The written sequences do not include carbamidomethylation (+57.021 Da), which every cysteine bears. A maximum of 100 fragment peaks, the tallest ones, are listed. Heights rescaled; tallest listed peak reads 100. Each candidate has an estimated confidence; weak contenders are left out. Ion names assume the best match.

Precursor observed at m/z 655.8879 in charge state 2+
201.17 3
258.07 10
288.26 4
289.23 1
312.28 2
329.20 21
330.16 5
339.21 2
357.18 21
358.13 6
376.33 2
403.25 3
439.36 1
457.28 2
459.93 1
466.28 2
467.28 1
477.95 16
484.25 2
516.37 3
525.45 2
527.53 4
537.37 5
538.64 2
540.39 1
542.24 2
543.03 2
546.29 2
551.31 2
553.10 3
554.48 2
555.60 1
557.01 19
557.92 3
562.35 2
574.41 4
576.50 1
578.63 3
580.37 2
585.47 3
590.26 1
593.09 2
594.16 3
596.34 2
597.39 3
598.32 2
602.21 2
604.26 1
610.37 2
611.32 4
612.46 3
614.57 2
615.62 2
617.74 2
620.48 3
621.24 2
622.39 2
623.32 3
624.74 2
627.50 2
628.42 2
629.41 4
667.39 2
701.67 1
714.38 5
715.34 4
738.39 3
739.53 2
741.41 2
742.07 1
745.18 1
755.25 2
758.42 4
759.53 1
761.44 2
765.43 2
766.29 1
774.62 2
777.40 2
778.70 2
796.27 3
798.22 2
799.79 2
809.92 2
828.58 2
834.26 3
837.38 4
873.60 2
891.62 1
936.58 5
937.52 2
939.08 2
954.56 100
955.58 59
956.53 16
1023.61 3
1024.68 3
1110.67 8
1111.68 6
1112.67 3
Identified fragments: 288.26 y2; 403.25 y3; 516.37 y4; 629.41 y5; 758.42 y6; 954.56 y8; 477.95 y8^2; 1110.67 y10; 201.17 b2; 258.07 b3; 357.18 b4; 1023.61 b10; 611.32 y5-H2O; 936.58 y8-H2O; 339.21 b4-H2O; 329.20 a4; 358.13 b4 iso1; 759.53 y6 iso1; 955.58 y8 iso1; 1111.68 y10 iso1
Best match: SIGVPVELIDLR (99%)
Mods: none
Calculated monoisotopic mass: 1309.7606 Da
Precursor error: +0.5 ppm
Bonds covered: 8 of 11
Protein: Putative glutamine hydrolysing (Not ammonia-dependent) carbomoyl phosphate synthase,putative (TCDM_06188, V5BH92)
Residues: 589-600
Protein's organism: Trypanosoma cruzi
Order not fixed by the main ion series: S1-I2, P5-V6, L11-R12

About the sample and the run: The biological material was derived from Trypanosoma cruzi Dm28c. The sample: strain: Dm28c; treatment: pull-down bait TcSub2. Peptides were produced with trypsin as the protease. The instrument used was LTQ Orbitrap XL ETD. Low-resolution MS/MS; allow 0.5 m/z on fragment masses.